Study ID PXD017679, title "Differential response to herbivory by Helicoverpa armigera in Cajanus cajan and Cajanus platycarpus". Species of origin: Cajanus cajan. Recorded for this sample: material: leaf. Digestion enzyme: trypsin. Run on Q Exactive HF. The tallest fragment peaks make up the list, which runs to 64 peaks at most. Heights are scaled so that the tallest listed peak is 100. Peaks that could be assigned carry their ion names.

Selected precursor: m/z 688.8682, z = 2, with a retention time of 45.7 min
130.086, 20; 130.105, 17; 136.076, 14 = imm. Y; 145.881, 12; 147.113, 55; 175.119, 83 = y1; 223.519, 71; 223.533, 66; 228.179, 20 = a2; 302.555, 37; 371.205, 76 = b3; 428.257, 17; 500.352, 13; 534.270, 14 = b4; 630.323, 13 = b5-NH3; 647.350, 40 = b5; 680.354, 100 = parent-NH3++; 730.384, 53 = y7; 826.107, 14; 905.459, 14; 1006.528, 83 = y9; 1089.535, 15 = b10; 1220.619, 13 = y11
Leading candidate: RVDYIPGNSSIR (0.99)
Calculated monoisotopic mass: 1375.7208 Da
Mass error: +0.8 ppm
Matched intensity: 61%
Bond coverage: 6 of 11
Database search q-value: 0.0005
Neutral mass: 1375.722 Da